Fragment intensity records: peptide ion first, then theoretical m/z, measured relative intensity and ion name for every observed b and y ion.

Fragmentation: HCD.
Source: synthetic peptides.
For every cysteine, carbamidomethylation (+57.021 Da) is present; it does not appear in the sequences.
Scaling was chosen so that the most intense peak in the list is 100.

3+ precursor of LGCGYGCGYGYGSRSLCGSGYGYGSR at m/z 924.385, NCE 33
171.113=7 b2
175.119=7 y1
262.151=1 y2
319.172=2 y3
331.143=13 b3
388.165=6 b4
482.236=2 y4
539.257=7 y5
551.228=3 b5
608.250=1 b6
702.321=3 y6
710.325=3 y13++
753.841=6 y14++
759.342=6 y7
782.352=23 y15++
846.374=4 y8
863.884=9 y16++
892.394=48 y17++
903.396=12 y9
973.926=16 y18++
1002.437=54 y19++
1063.426=11 y10
1082.452=31 y20++
1110.963=100 y21++
1176.510=3 y11
1192.495=22 y22++
1221.005=45 y23++
1263.542=6 y12
1301.021=6 y24++
1329.531=14 y25++

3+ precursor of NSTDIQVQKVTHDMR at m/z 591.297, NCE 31
175.119=19 y1
202.082=41 b2
306.159=100 y2
418.157=5 b4
421.186=7 y3
443.732=7 y7++
557.295=43 y9++
557.299=43 b10++
558.245=21 y4
621.325=41 y10++
659.293=51 y5
659.299=51 b6
677.867=53 y11++
735.380=80 y12++
758.361=43 y6
758.368=43 b7
785.904=74 y13++
829.420=42 y14++
886.456=30 y7
1014.515=28 y8
1014.521=28 b9
1113.583=15 y9
1113.590=15 b10
1241.642=5 y10

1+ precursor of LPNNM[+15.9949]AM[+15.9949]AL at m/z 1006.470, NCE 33
211.144=30 b2
325.187=34 b3
350.174=22 y3
421.212=23 y4
439.230=100 b4
568.247=21 y5
586.265=97 b5
657.302=71 b6
682.290=14 y6
804.338=28 b7
875.375=29 b8
893.386=42 y8

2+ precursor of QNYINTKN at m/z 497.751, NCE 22
133.061=31 y1
243.109=21 b2
261.156=12 y2
362.203=25 y3
376.701=11 y6++
406.172=12 b3
431.725=9 b7++
433.722=2 y7++
476.246=100 y4
519.256=5 b4
589.330=44 y5
633.299=4 b5
734.347=5 b6
752.394=41 y6
862.442=6 b7
866.437=8 y7

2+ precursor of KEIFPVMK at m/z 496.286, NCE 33
147.113=71 y1
258.145=11 b2
278.153=55 y2
308.179=4 b5++
371.229=8 b3
377.222=5 y3
423.233=1 b7++
474.274=100 y4
518.297=26 b4
615.350=5 b5
621.343=37 y5
714.419=20 b6
734.427=39 y6
845.459=13 b7
863.470=44 y7

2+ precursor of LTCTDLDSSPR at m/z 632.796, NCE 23
175.119=1 y1
215.139=32 b2
272.172=10 y2
359.204=8 y3
375.170=8 b3
445.714=1 y8++
446.236=16 y4
476.217=5 b4
525.730=100 y9++
561.263=23 y5
576.253=37 y10++
591.244=10 b5
674.347=16 y6
704.328=4 b6
789.374=22 y7
819.355=4 b7
890.421=31 y8
906.387=2 b8
993.419=1 b9
1050.452=36 y9
1151.500=4 y10

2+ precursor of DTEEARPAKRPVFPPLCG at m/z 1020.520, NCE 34
217.082=7 b2
236.070=12 y2
349.154=4 y3
446.207=11 y4
475.167=7 b4
543.260=90 y5
690.328=6 y6
702.305=22 b6
747.922=5 y13++
749.394=7 b13++
783.440=51 y14++
847.962=20 y15++
963.007=100 y17++
983.004=5 b17++
998.490=13 b9
1338.735=30 y12

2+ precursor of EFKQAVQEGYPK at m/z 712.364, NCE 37
147.113=17 y1
244.166=100 y2
277.118=1 b2
405.213=2 b3
407.229=9 y3
464.250=15 y4
533.272=7 b4
574.309=5 y10++
593.293=12 y5
604.309=3 b5
721.352=11 y6
820.420=14 y7
891.457=23 y8
1017.500=1 b9
1019.516=14 y9
1147.611=4 y10

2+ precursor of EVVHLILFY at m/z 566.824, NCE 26
182.081=81 y1
229.118=1 b2
329.150=74 y2
346.211=1 b6++
402.753=6 b7++
442.234=6 y3
465.246=5 b4
476.287=3 b8++
555.318=1 y4
578.330=18 b5
691.414=43 b6
804.498=100 b7
904.529=3 y7
951.566=49 b8

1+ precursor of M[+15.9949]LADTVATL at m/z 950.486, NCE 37
261.127=100 b2
332.164=58 b3
447.191=19 b4
548.238=9 b5

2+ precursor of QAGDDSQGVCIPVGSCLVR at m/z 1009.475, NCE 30
175.119=8 y1
200.103=1 b2
274.187=1 y2
487.178=1 b5
547.302=2 y4
574.210=3 b6
634.334=3 y5
691.356=13 y6
702.269=1 b7
790.424=3 y7
858.359=1 b9
887.477=100 y8
1018.389=1 b10
1131.474=1 b11
1160.591=32 y10
1259.660=5 y11
1316.681=22 y12
1444.740=3 y13
1531.772=4 y14

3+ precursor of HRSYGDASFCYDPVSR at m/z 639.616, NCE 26
175.119=17 y1
229.640=6 y4++
358.659=24 b6++
394.178=32 b7++
437.694=41 b8++
448.700=32 y7++
458.272=100 y4
511.228=31 b9++
522.234=18 y8++
573.299=47 y5
591.243=61 b10++
658.782=7 y11++
672.775=17 b11++
716.311=18 b6
730.288=44 b12++
736.362=94 y6
787.348=21 b7
874.380=43 b8
896.393=87 y7
1021.449=27 b9
1043.462=24 y8
1130.494=7 y9

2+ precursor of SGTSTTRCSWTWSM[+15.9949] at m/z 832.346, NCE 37
145.061=1 b2
166.053=51 y1
246.108=5 b3
253.085=100 y2
434.188=10 b5
439.165=9 y3
540.212=2 y4
691.337=11 b7
851.368=4 b8
938.400=10 b9
1124.479=10 b10
1225.527=20 b11
1411.606=6 b12

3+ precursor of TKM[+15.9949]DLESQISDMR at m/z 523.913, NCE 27
175.119=8 y1
230.150=6 b2
254.613=6 y4++
306.159=50 y2
367.673=10 b6++
411.189=10 b7++
421.186=13 y3
475.218=12 b8++
483.221=7 y8++
492.212=7 b4
508.218=100 y4
605.296=9 b5
621.302=70 y5
749.361=11 y6
821.371=10 b7
836.393=17 y7
949.430=34 b8